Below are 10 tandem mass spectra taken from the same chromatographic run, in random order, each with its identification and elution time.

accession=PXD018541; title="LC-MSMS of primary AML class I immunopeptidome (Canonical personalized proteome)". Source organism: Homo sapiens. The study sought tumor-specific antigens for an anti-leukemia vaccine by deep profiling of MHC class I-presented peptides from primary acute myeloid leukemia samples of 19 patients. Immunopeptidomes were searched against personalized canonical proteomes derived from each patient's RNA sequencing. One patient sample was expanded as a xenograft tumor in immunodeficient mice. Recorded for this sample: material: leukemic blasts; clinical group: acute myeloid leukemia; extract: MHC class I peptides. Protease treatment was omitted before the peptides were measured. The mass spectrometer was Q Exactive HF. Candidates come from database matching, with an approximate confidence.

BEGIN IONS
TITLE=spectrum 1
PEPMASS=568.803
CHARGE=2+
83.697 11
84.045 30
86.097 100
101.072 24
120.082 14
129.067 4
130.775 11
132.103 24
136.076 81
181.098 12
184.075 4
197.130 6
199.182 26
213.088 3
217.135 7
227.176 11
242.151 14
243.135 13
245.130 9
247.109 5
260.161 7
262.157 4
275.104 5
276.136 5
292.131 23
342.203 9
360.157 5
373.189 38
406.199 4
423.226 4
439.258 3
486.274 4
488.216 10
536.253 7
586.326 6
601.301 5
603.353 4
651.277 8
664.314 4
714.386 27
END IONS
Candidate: ILDPFQYQL
Estimated confidence: 99%
Peak annotations: Imm-Q-NH3 (84.045); Imm-L/I (86.097); Imm-Q (101.072); Imm-F (120.082); y1 (132.103); Imm-Y (136.076); a2 (199.182); internal DP (213.088); internal PF-CO (217.135); b2 (227.176); y2-H2O (242.151); y2-NH3 (243.135); internal PF (245.130); y2 (260.161); internal FQ (276.136); internal QY (292.131); b3 (342.203); internal DPF (360.157); internal PFQ (373.189); y3-NH3 (406.199); y3 (423.226); b4 (439.258); internal DPFQ (488.216); internal PFQY (536.253); b5 (586.326); internal PFQYQ (664.314); b6 (714.386)
Recorded at 106.7 min

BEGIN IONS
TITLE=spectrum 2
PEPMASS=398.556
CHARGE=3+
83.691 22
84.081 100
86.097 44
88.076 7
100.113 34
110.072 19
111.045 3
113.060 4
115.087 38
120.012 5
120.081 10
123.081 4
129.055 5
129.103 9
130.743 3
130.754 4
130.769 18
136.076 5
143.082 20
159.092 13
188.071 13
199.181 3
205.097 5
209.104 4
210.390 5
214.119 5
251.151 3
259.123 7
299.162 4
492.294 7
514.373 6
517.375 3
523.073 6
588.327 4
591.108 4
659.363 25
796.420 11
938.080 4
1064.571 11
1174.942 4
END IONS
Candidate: AAAALHAQVRW
Estimated confidence: 99%
Peak annotations: Imm-L/I (86.097); Imm-H (110.072); a2 (115.087); b2 (143.082); Imm-W (159.092); y1 (205.097); b3 (214.119); y4 (588.327); y5 (659.363); y6 (796.420)
Recorded at 59.0 min

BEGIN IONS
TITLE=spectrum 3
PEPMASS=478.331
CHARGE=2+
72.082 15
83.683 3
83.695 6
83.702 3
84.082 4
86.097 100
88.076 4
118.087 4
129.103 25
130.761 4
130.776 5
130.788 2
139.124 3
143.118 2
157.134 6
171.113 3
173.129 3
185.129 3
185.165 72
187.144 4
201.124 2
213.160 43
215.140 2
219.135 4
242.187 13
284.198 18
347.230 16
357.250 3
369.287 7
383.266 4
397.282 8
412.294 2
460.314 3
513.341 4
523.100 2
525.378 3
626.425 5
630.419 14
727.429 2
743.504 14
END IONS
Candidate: IVIGIIKTV
Estimated confidence: 99%
Peak annotations: Imm-V (72.082); Imm-K-NH3 (84.082); Imm-L/I (86.097); y1 (118.087); internal IG-CO (143.118); internal IG (171.113); a2 (185.165); y2-H2O (201.124); b2 (213.160); y2 (219.135); internal IK (242.187); internal IGI (284.198); y3 (347.230); b4 (383.266); internal IGII (397.282); internal GIIK (412.294); y4 (460.314); y6 (630.419); y7 (743.504)
Recorded at 84.0 min

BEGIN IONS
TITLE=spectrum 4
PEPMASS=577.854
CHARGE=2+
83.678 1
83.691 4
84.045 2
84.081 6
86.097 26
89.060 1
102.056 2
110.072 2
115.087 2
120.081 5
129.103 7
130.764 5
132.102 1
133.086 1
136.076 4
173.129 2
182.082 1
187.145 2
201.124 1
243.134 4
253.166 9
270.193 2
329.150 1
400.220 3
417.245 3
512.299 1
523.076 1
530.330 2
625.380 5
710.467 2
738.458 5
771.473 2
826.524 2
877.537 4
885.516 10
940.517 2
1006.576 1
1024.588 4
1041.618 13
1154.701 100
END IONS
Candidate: IRNQIIREL
Estimated confidence: 99%
Peak annotations: Imm-E-H2O (84.045); Imm-L/I (86.097); Imm-E (102.056); y1 (132.102); y2-H2O (243.134); b2-NH3 (253.166); b2 (270.193); y3-NH3 (400.220); y3 (417.245); b4 (512.299); y4 (530.330); b5 (625.380); a6 (710.467); b6 (738.458); y6 (771.473); b7-NH3 (877.537); y7 (885.516); b8-NH3 (1006.576); y8-NH3 (1024.588); y8 (1041.618); parent (1154.701)
Recorded at 60.0 min

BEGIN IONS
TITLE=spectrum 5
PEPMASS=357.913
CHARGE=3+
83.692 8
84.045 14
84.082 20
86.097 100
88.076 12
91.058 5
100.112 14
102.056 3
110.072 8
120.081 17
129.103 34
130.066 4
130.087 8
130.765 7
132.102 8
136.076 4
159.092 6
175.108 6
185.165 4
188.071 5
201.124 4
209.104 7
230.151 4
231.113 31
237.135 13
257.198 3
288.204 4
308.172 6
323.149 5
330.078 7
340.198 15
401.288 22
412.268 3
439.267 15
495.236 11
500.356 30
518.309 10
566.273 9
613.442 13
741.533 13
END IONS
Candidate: TTKKIVLRL
Estimated confidence: 99%
Peak annotations: Imm-K-NH3 (84.082); Imm-L/I (86.097); y1 (132.102); a2 (175.108); b4(2+) (230.151); y2 (288.204); y3 (401.288); y4 (500.356); y5 (613.442); y6 (741.533)
Recorded at 56.4 min

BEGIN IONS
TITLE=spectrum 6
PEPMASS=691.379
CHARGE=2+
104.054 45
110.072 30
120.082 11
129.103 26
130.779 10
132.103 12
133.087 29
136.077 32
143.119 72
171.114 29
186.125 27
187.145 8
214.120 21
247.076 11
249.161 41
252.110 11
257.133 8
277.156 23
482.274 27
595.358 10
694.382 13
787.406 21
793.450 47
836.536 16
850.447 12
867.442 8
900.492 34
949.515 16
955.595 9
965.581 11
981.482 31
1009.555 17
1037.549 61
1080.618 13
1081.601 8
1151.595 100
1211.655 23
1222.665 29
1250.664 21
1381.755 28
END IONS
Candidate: GLMDEKLLHNVL
Estimated confidence: 99%
Peak annotations: Imm-M (104.054); Imm-H (110.072); y1 (132.103); a2 (143.119); b2 (171.114); internal NV-CO (186.125); internal NV (214.120); internal MD (247.076); internal HN (252.110); y4 (482.274); y5 (595.358); b7 (787.406); y7 (836.536); b8 (900.492); y8 (965.581); a9 (1009.555); b9 (1037.549); y9 (1080.618); b10 (1151.595); y10 (1211.655); a11 (1222.665); b11 (1250.664); parent (1381.755)
Recorded at 90.2 min

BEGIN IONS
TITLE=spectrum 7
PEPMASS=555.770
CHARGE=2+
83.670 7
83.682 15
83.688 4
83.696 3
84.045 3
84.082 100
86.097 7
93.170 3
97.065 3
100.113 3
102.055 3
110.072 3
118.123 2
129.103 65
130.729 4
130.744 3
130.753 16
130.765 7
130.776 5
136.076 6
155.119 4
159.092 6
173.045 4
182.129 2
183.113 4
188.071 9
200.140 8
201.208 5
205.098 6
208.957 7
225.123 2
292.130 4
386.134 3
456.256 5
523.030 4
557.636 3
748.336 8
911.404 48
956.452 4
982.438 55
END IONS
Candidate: KAYGRNESW
Estimated confidence: 99%
Peak annotations: Imm-E-H2O (84.045); Imm-K-NH3 (84.082); Imm-E (102.055); Imm-Y (136.076); Imm-W (159.092); b2-H2O (182.129); b2-NH3 (183.113); b2 (200.140); y1 (205.098); y2 (292.130); y6 (748.336); y7 (911.404); y8 (982.438)
Recorded at 31.2 min

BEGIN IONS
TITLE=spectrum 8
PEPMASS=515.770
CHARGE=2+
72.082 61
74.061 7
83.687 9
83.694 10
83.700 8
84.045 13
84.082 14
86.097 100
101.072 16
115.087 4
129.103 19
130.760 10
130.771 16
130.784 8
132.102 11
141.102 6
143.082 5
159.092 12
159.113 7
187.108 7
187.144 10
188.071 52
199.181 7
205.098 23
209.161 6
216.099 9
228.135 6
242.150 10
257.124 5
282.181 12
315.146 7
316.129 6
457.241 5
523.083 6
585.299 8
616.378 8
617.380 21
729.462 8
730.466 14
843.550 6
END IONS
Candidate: AAVQSQLQW
Estimated confidence: 99%
Peak annotations: Imm-V (72.082); Imm-Q-NH3 (84.045); Imm-L/I (86.097); Imm-Q (101.072); a2 (115.087); b2 (143.082); Imm-W (159.092); y1 (205.098); internal QS (216.099); internal VQ (228.135); b3 (242.150); y2-H2O (315.146); y2-NH3 (316.129); b5 (457.241); b6 (585.299)
Recorded at 71.0 min

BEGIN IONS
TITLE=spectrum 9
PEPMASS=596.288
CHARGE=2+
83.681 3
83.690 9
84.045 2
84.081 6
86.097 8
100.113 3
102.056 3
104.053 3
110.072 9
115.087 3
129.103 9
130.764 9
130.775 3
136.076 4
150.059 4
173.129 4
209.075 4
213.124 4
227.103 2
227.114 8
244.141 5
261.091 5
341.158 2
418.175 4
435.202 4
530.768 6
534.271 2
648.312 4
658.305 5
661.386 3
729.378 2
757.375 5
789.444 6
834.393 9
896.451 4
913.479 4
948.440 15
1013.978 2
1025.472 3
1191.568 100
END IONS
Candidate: SRNWNVREM
Estimated confidence: 99%
Peak annotations: Imm-E-H2O (84.045); Imm-E (102.056); Imm-M (104.053); y1 (150.059); b2-NH3 (227.114); b2 (244.141); y2-H2O (261.091); b3-NH3 (341.158); y3-NH3 (418.175); y3 (435.202); y4 (534.271); y5 (648.312); b5 (658.305); a6 (729.378); b6 (757.375); y6 (834.393); b7-NH3 (896.451); b7 (913.479); y7 (948.440); parent (1191.568)
Recorded at 47.9 min

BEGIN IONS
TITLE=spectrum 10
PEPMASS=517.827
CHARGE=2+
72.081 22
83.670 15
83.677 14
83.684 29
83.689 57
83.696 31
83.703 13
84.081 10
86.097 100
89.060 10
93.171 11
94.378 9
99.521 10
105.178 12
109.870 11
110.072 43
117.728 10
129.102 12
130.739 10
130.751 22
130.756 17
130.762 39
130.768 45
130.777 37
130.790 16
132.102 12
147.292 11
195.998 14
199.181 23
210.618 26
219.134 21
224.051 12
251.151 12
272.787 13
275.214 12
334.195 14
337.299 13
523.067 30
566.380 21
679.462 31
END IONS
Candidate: KRPAILHSL
Estimated confidence: 95%
Peak annotations: Imm-K-NH3 (84.081); Imm-L/I (86.097); Imm-H (110.072); y1 (132.102); y2 (219.134); b5 (566.380); b6 (679.462)
Recorded at 47.6 min